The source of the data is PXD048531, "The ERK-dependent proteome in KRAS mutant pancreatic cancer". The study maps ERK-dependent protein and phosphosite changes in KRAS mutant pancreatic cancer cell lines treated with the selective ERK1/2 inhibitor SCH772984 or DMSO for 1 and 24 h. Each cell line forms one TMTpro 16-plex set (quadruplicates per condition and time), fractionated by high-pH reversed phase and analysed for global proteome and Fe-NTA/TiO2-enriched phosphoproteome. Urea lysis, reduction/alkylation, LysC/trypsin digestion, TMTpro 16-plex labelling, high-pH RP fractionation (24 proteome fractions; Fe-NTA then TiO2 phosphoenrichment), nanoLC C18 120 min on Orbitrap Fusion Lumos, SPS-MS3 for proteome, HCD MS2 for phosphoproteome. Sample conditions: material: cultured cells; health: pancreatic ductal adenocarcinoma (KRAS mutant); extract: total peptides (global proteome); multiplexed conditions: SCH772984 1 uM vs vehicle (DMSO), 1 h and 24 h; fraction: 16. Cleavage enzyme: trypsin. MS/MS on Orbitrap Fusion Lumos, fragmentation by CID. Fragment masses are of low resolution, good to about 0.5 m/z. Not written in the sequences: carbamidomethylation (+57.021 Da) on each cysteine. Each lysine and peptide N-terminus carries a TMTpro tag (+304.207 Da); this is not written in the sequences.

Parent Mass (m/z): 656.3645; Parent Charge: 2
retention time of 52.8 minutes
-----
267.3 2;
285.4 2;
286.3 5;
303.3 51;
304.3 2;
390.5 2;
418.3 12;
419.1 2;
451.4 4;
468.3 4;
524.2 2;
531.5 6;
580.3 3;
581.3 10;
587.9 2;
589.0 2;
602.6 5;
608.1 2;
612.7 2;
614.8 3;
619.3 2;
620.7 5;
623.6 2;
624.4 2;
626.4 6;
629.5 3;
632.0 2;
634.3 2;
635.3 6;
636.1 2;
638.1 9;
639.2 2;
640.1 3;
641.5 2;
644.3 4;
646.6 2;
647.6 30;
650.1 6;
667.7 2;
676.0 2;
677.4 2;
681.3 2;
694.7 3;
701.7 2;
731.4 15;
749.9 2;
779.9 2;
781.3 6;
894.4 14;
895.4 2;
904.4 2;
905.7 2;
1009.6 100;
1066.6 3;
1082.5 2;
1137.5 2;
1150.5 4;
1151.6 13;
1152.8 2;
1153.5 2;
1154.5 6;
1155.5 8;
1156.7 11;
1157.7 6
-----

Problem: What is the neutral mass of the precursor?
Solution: 1310.714 Da, from (m/z − 1.00728) × 2.

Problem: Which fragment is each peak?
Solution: 303.3 (y_2+ +QR); 581.3 (y_4+ +YD); 781.3 (y_6+ +AE); 531.5 (b_2+ +LI); 602.6 (b_3+ +A); 731.4 (b_4+ +E); 1009.6 (b_6+ +YD); 1137.5 (b_7+ +Q); 286.3 (y_2-NH3+); 390.5 (a_1+); 418.3 (b_1+ or y_3+); 894.4 (y_7+ or b_5+); 647.6 (precursor-H2O++)

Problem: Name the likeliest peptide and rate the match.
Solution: LIAEYDQR (99%)

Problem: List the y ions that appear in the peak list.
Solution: y2, y4 and y6.

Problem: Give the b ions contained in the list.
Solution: b2, b3, b4, b6 and b7.

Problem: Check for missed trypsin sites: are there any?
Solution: None present.